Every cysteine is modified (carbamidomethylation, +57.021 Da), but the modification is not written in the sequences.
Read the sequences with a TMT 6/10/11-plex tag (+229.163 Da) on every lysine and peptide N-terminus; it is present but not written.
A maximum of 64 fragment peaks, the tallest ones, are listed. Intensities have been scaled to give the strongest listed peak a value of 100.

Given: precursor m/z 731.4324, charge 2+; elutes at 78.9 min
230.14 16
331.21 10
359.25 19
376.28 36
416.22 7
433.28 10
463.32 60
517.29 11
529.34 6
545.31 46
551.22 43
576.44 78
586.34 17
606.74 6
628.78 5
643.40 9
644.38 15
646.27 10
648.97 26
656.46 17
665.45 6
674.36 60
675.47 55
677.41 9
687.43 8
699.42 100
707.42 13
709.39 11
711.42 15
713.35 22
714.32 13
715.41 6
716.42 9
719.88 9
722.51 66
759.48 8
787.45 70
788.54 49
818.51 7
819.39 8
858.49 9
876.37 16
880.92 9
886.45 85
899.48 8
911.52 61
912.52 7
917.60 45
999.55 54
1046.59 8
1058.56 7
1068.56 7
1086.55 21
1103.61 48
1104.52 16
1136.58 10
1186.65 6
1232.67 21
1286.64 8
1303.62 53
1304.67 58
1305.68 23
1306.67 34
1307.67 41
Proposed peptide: EGEELVLSK
Confidence: 0.99
Elemental formula: C59[13C]8H114N12[15N]2O21; Calculated mass: 1460.8492 Da; Error: +0.7 ppm; Explained intensity: 54%; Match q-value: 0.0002; Protein: Carboxylesterase 3 (CES3, Q6UWW8); Position in protein: 297-305; Observed mass: 1460.850 Da; Residues the ladder does not order: none
Peak assignments:
- a1, 331.21
- b1, 359.25
- y1, 376.28
- b2, 416.22
- y2, 463.32
- a3, 517.29
- b3, 545.31
- y3, 576.44
- b4, 674.36
- y4, 675.47
- prec-H2O++, 722.51
- a5, 759.48
- b5, 787.45
- y5, 788.54
- a6, 858.49
- b6, 886.45
- y6-H2O, 899.48
- y6, 917.60
- b7, 999.55
- y7, 1046.59
- a8, 1058.56
- b8-H2O, 1068.56
- b8, 1086.55
- y8, 1103.61
- y8 isotope, 1104.52

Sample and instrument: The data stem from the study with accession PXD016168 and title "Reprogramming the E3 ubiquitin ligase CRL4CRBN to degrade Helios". The biological material was derived from Homo sapiens. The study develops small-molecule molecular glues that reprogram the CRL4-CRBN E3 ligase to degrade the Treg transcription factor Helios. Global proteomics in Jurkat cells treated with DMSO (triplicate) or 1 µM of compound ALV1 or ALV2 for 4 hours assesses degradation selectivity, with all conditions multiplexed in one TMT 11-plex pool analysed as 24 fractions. Conditions of this sample: run type: fraction series; strain: Jurkat; material: cells; health: T-cell acute lymphoblastic leukemia cell line; time: 4 hours; tmt channels: vehicle (DMSO) x3, ALV1 1 µM, ALV2 1 µM; fraction: 1. Proteolytic enzyme: trypsin. For these measurements the instrument was Orbitrap Fusion Lumos and fragmentation was done by CID. Fragment tolerance: 0.5 m/z.